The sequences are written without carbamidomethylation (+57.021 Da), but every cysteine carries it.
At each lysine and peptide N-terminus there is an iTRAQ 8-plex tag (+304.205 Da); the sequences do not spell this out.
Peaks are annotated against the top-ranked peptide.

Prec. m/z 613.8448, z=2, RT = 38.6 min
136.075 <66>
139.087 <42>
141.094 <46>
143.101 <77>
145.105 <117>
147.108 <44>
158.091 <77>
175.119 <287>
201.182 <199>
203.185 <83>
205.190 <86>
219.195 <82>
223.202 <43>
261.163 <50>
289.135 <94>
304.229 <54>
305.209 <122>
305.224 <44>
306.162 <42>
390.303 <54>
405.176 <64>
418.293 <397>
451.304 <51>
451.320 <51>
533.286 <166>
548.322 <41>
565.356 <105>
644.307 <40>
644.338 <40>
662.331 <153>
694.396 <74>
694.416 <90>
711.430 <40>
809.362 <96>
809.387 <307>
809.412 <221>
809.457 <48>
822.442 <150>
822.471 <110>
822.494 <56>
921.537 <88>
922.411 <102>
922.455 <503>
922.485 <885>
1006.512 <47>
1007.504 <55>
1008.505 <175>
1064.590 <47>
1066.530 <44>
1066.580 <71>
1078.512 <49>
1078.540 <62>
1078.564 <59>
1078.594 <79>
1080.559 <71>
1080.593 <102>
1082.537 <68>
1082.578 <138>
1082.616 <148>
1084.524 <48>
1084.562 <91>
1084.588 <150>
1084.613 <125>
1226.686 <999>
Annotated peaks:
- y(1) +R, 175.12
- y(2) +M, 306.16
- y(4) +QV, 533.29
- y(5) +E, 662.33
- y(6) +F, 809.39
- b(1) +L, 418.29
- b(2) +F, 565.36
- b(3) +E, 694.42
- b(4) +Q, 822.47
- b(5) +V, 921.54
- y(1)-17, 158.09
- y(2)-17, 289.14
- y(5)-18, 644.31
- a(1), 390.30
- prec, 1226.69
- FEQ internal, 405.18
Best candidate: LFEQVMR
Estimated confidence: 0.99
Formula: C48[13C]7H91N14[15N]O14S; Precursor error: -3.7 ppm; Explained intensity: 37%; Cleavages seen: 6 of 6; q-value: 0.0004; Precursor neutral mass: 1225.675 Da; Order not shown by the fragments: none

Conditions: organism=Felis catus. Conditions of this sample: time: 7 days post-infection. Protease: trypsin. MS/MS acquired on TripleTOF 5600.